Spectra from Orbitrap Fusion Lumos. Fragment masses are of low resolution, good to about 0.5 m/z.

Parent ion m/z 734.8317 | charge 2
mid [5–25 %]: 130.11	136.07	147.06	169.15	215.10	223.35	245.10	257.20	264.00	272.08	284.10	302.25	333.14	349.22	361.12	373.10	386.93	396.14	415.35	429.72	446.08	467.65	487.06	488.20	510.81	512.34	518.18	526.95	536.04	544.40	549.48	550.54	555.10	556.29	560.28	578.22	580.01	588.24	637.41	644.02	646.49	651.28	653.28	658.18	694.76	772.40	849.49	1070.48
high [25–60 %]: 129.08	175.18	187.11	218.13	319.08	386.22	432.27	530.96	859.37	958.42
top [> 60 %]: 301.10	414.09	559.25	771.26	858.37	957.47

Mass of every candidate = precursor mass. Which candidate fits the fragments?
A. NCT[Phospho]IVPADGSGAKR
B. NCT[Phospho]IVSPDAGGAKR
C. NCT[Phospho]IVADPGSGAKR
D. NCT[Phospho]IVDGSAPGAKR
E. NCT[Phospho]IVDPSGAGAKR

NCT[Phospho]IVSPDAGGAKR, labeled B. Count the b and y ions that match: 9 for A, 12 for B, 9 for C, 8 for D and 10 for E.

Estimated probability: 0.98
Ion assignments:
175.18 → y1
218.13 → b2
301.10 → b3-H3PO4
386.22 → y8(2+)
414.09 → b4-H3PO4
429.72 → y9(2+)
488.20 → y5
559.25 → y6
560.28 → y6 M+1
771.26 → y8
772.40 → y8 M+1
858.37 → y9
859.37 → y9 M+1
957.47 → y10
958.42 → y10 M+1
1070.48 → y11